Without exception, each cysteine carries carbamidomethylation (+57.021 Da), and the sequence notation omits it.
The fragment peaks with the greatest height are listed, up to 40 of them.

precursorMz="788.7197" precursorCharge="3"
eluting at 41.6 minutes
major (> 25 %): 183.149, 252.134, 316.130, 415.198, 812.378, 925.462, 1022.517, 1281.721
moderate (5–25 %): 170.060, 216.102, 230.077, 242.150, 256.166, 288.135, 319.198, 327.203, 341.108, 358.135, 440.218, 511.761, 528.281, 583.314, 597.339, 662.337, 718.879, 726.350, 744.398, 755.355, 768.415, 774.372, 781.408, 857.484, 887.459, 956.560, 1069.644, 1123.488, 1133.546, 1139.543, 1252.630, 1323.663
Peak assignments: {"319.198": "y3 +TAK", "583.314": "y5 +TY", "755.355": "y7 +GD", "812.378": "y8 +G", "925.462": "y9 +I", "1022.517": "y10 +P", "511.761": "y10++", "316.130": "b2 +WE", "415.198": "b3 +V", "528.281": "b4 +I", "1133.546": "y11-NH3", "726.350": "b6-H2O", "288.135": "a2", "230.077": "int ND", "242.150": "int LQ", "358.135": "int QND"}
Leading candidate: WEVISELQNDQPIGGDTYTAK - 0.90
Mods: none
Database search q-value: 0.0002

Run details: Sample origin: Sus scrofa domesticus. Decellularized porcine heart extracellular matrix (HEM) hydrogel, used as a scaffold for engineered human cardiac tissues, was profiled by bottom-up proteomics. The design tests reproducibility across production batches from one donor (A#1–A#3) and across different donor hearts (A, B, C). Recorded for this sample: material: decellularized heart extracellular matrix hydrogel. Enzyme: trypsin. Mass spectrometer Q Exactive HF, fragmentation HCD.